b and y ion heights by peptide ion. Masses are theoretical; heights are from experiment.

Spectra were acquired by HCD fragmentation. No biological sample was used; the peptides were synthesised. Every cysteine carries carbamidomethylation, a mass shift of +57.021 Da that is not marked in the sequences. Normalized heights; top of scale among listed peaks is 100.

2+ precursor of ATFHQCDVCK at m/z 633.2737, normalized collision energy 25
> 147.113 ... 28 "y1"
> 173.092 ... 8 "b2"
> 307.143 ... 55 "y2"
> 406.212 ... 44 "y3"
> 430.671 ... 2 "b7++"
> 457.219 ... 32 "b4"
> 473.697 ... 85 "y7++"
> 480.206 ... 4 "b8++"
> 521.239 ... 11 "y4"
> 547.231 ... 100 "y8++"
> 560.221 ... 1 "b9++"
> 585.278 ... 23 "b5"
> 597.755 ... 33 "y9++"
> 681.269 ... 38 "y5"
> 745.309 ... 6 "b6"
> 809.328 ... 56 "y6"
> 860.336 ... 47 "b7"
> 946.387 ... 39 "y7"
> 959.404 ... 49 "b8"
> 1093.455 ... 15 "y8"
> 1119.435 ... 25 "b9"

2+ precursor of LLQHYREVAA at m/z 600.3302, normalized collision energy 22
> 161.092 ... 7 "y2"
> 227.175 ... 8 "b2"
> 355.234 ... 10 "b3"
> 423.217 ... 6 "y7++"
> 470.754 ... 12 "b7++"
> 487.246 ... 30 "y8++"
> 492.293 ... 6 "b4"
> 520.288 ... 82 "b8++"
> 543.788 ... 13 "y9++"
> 545.304 ... 5 "y5"
> 555.806 ... 100 "b9++"
> 655.356 ... 4 "b5"
> 708.367 ... 19 "y6"
> 811.457 ... 3 "b6"
> 845.426 ... 29 "y7"
> 973.485 ... 17 "y8"
> 1039.568 ... 5 "b8"

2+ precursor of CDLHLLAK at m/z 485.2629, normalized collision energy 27
> 147.113 ... 100 "y1"
> 218.150 ... 32 "y2"
> 276.065 ... 29 "b2"
> 320.150 ... 2 "b5++"
> 331.234 ... 17 "y3"
> 347.734 ... 7 "y6++"
> 389.149 ... 9 "b3"
> 405.248 ... 3 "y7++"
> 444.318 ... 14 "y4"
> 526.208 ... 18 "b4"
> 581.377 ... 20 "y5"
> 639.292 ... 26 "b5"
> 694.461 ... 28 "y6"
> 752.376 ... 26 "b6"
> 809.488 ... 6 "y7"
> 823.413 ... 28 "b7"

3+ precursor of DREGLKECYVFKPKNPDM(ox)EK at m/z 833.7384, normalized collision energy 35
> 147.113 ... 31 "y1"
> 272.135 ... 13 "b2"
> 401.178 ... 11 "b3"
> 414.714 ... 8 "b7++"
> 423.191 ... 27 "y3"
> 458.199 ... 8 "b4"
> 487.734 ... 16 "y8++"
> 494.729 ... 27 "b8++"
> 551.782 ... 6 "y9++"
> 571.283 ... 100 "b5"
> 576.261 ... 30 "b9++"
> 625.795 ... 16 "b10++"
> 635.271 ... 51 "y5"
> 699.378 ... 35 "b6"
> 749.313 ... 28 "y6"
> 763.377 ... 33 "b12++"
> 811.903 ... 17 "b13++"
> 828.421 ... 44 "b7"
> 875.951 ... 9 "b14++"
> 877.408 ... 8 "y7"
> 932.972 ... 11 "b15++"
> 974.461 ... 83 "y8"
> 1039.012 ... 13 "b17++"
> 1102.556 ... 10 "y9"
> 1151.515 ... 10 "b9"
> 1249.625 ... 11 "y10"
> 1250.583 ... 23 "b10"
> 1397.652 ... 10 "b11"
> 1525.747 ... 8 "b12"

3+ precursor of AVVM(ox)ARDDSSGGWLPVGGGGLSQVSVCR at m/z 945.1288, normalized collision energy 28
> 171.113 ... 8 "b2"
> 175.119 ... 20 "y1"
> 335.150 ... 13 "y2"
> 437.708 ... 5 "b8++"
> 521.250 ... 23 "y4"
> 620.318 ... 8 "y5"
> 674.801 ... 12 "b13++"
> 686.854 ... 64 "y14++"
> 731.343 ... 11 "b14++"
> 743.396 ... 10 "y15++"
> 748.377 ... 11 "y6"
> 829.404 ... 7 "b16++"
> 835.409 ... 23 "y7"
> 936.973 ... 11 "y19++"
> 948.493 ... 6 "y8"
> 1005.515 ... 14 "y9"
> 1062.536 ... 12 "y10"
> 1105.494 ... 5 "b11"
> 1119.557 ... 22 "y11"
> 1162.516 ... 42 "b12"
> 1176.579 ... 64 "y12"
> 1275.647 ... 11 "y13"
> 1348.595 ... 20 "b13"
> 1372.700 ... 100 "y14"
> 1461.679 ... 39 "b14"

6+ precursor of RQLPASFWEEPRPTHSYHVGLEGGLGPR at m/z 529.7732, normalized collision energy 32
> 136.589 ... 1 "y2++"
> 165.100 ... 5 "y3++"
> 175.119 ... 17 "y1"
> 221.642 ... 6 "y4++"
> 248.156 ... 9 "b4++"
> 272.172 ... 16 "y2"
> 285.167 ... 44 "b2"
> 329.193 ... 71 "y3"
> 398.251 ... 100 "b3"
> 442.277 ... 12 "y4"
> 477.772 ... 3 "y10++"
> 493.764 ... 2 "b8++"
> 499.299 ... 8 "y5"
> 527.271 ... 2 "y15+++"
> 546.301 ... 6 "y11++"
> 556.320 ... 29 "y6"
> 558.285 ... 3 "b9++"
> 566.341 ... 22 "b5"
> 644.006 ... 14 "y18+++"
> 653.373 ... 15 "b6"
> 671.349 ... 5 "y13++"
> 685.363 ... 13 "y7"
> 687.020 ... 4 "y19+++"
> 730.035 ... 19 "y20+++"
> 740.696 ... 4 "b18+++"
> 792.061 ... 21 "y21+++"
> 792.726 ... 14 "b20+++"
> 800.441 ... 10 "b7"
> 855.468 ... 25 "y9"
> 870.095 ... 3 "y23+++"
> 954.537 ... 8 "y10"

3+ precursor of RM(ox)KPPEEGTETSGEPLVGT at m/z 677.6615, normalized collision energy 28
> 120.066 ... 3 "y1"
> 177.087 ... 7 "y2"
> 276.155 ... 3 "y3"
> 304.144 ... 2 "b2"
> 378.197 ... 1 "b6++"
> 432.239 ... 2 "b3"
> 442.718 ... 1 "b7++"
> 486.292 ... 7 "y5"
> 521.753 ... 1 "b9++"
> 586.274 ... 7 "b10++"
> 636.798 ... 6 "b11++"
> 680.314 ... 10 "b12++"
> 708.825 ... 12 "b13++"
> 773.346 ... 100 "b14++"
> 821.872 ... 12 "b15++"
> 864.420 ... 8 "y17++"
> 878.415 ... 42 "b16++"
> 884.429 ... 2 "b7"
> 927.949 ... 5 "b17++"
> 941.451 ... 1 "b8"
> 956.459 ... 1 "b18++"
> 1545.685 ... 2 "b14"

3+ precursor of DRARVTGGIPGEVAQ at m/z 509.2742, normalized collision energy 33
> 147.076 ... 56 "y1"
> 218.114 ... 27 "y2"
> 250.140 ... 1 "b4++"
> 272.135 ... 1 "b2"
> 317.182 ... 1 "y3"
> 343.172 ... 1 "b3"
> 350.198 ... 1 "b6++"
> 407.220 ... 2 "b8++"
> 463.762 ... 11 "b9++"
> 499.274 ... 1 "b4"
> 512.288 ... 1 "b10++"
> 540.799 ... 9 "b11++"
> 592.325 ... 2 "y12++"
> 598.342 ... 1 "b5"
> 600.299 ... 1 "y6"
> 605.320 ... 100 "b12++"
> 654.855 ... 26 "b13++"
> 690.373 ... 15 "b14++"
> 813.433 ... 1 "b8"
> 926.517 ... 1 "b9"
> 1080.591 ... 1 "b11"
> 1209.633 ... 1 "b12"

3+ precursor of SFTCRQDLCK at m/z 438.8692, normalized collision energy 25
> 147.113 ... 2 "y1"
> 235.108 ... 8 "b2"
> 307.143 ... 3 "y2"
> 336.155 ... 1 "b3"
> 410.211 ... 1 "y6++"
> 420.228 ... 4 "y3"
> 448.190 ... 1 "b7++"
> 490.226 ... 10 "y7++"
> 535.254 ... 1 "y4"
> 540.750 ... 100 "y8++"
> 584.747 ... 1 "b9++"
> 614.284 ... 9 "y9++"
> 663.313 ... 1 "y5"
> 819.414 ... 1 "y6"

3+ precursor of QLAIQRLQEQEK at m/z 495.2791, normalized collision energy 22
> 147.113 ... 3 "y1"
> 242.150 ... 7 "b2"
> 313.187 ... 2 "b3"
> 465.754 ... 16 "y7++"
> 529.783 ... 100 "y8++"
> 533.257 ... 3 "y4"
> 586.325 ... 35 "y9++"
> 621.844 ... 75 "y10++"
> 661.315 ... 4 "y5"
> 678.386 ... 7 "y11++"

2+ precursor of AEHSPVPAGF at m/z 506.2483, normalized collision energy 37
> 166.086 ... 100 "y1"
> 201.087 ... 1 "b2"
> 223.108 ... 57 "y2"
> 261.619 ... 3 "b5++"
> 294.145 ... 10 "y3"
> 311.153 ... 1 "b6++"
> 338.146 ... 43 "b3"
> 359.680 ... 7 "b7++"
> 391.198 ... 42 "y4"
> 425.178 ... 76 "b4"
> 522.231 ... 20 "b5"
> 621.299 ... 58 "b6"
> 674.351 ... 1 "y7"
> 718.352 ... 3 "b7"
> 789.389 ... 4 "b8"
> 846.410 ... 3 "b9"

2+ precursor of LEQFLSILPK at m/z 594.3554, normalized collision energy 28
> 147.113 ... 24 "y1"
> 243.134 ... 70 "b2"
> 244.166 ... 84 "y2"
> 357.250 ... 35 "y3"
> 371.193 ... 44 "b3"
> 473.292 ... 18 "y8++"
> 518.261 ... 15 "b4"
> 557.366 ... 45 "y5"
> 670.450 ... 52 "y6"
> 718.377 ... 21 "b6"
> 817.518 ... 72 "y7"
> 945.577 ... 100 "y8"
> 1074.619 ... 24 "y9"

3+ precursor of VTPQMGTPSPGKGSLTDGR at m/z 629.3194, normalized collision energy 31
> 175.119 ... 8 "y1"
> 201.123 ... 31 "b2"
> 232.140 ... 56 "y2"
> 347.167 ... 2 "y3"
> 417.227 ... 4 "y8++"
> 448.215 ... 8 "y4"
> 494.265 ... 47 "y10++"
> 537.781 ... 6 "y11++"
> 557.275 ... 32 "b5"
> 561.299 ... 2 "y5"
> 586.307 ... 43 "y12++"
> 636.831 ... 9 "y13++"
> 648.331 ... 9 "y6"
> 665.341 ... 43 "y14++"
> 705.353 ... 41 "y7"
> 730.862 ... 100 "y15++"
> 794.891 ... 23 "y16++"
> 843.417 ... 68 "y17++"
> 890.469 ... 9 "y9"
> 987.522 ... 22 "y10"
> 1074.554 ... 7 "y11"
> 1171.607 ... 20 "y12"

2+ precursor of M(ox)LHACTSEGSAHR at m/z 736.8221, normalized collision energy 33
> 175.119 ... 24 "y1"
> 398.186 ... 32 "b3"
> 469.223 ... 8 "b4"
> 527.268 ... 10 "y5"
> 606.762 ... 100 "y11++"
> 663.304 ... 9 "y12++"
> 743.343 ... 11 "y7"
> 844.391 ... 14 "y8"
> 1004.421 ... 48 "y9"
> 1075.458 ... 70 "y10"
> 1212.517 ... 17 "y11"